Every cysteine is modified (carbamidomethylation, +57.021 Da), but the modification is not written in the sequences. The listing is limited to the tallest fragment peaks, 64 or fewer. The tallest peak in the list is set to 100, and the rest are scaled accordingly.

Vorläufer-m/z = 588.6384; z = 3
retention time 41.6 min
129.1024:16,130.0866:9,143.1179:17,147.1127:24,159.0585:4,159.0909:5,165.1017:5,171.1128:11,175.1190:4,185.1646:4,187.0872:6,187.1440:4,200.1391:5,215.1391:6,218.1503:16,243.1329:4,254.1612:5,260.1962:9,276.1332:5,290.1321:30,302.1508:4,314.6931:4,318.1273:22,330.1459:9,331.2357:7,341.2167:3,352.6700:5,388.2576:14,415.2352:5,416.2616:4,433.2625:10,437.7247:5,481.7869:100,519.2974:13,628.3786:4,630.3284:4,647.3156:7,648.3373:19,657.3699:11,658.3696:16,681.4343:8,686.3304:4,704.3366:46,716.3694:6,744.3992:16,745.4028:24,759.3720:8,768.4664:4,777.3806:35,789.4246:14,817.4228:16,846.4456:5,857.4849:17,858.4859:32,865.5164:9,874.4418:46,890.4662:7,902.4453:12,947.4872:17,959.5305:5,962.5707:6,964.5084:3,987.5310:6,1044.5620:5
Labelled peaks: 147.1127 [y1], 218.1503 [y2], 331.2357 [y3], 388.2576 [y4], 519.2974 [y5], 648.3373 [y6], 777.3806 [y7], 890.4662 [y8], 947.4872 [y9], 254.1612 [b2], 647.3156 [b5], 704.3366 [b6], 352.6700 [b6 2+], 817.4228 [b7], 874.4418 [b8], 437.7247 [b8 2+], 987.5310 [b9], 129.1024 [y1-H2O], 130.0866 [y1-NH3], 200.1391 [y2-H2O], 630.3284 [y6-H2O], 759.3720 [y7-H2O], 686.3304 [b6-H2O], 789.4246 [a7], 846.4456 [a8], 959.5305 [a9], 302.1508 [internal-MGI], 341.2167 [internal-GLGL]
Call: RPYTEGLGLEEMGIAK, 0.99
Modified residues: none
Chemical formula: C77H126N20O25S
Monoisotopic mass: 1762.8924 Da
Mass error: +0.6 ppm
Explained intensity: 45%
Backbone bonds with an ion: 12 of 15
From protein: Dihydrolipoyl dehydrogenase (PSYICH_LOCUS2886, A0A9P0G820)
Protein positions: 313-328
Species: Psylliodes chrysocephalus
Order not fixed by the main ion series: R1-P2, Y3-E5

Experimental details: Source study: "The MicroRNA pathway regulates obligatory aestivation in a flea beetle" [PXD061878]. The sample material stems from Psylliodes chrysocephalus. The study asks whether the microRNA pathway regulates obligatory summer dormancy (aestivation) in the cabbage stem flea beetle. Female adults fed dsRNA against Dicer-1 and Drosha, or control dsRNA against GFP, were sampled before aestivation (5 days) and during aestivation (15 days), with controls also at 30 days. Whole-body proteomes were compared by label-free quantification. Experimental condition: material: whole body, adult females (pool of 4). Digestion: trypsin. Peptides were fragmented with HCD and the spectra were recorded on Q Exactive.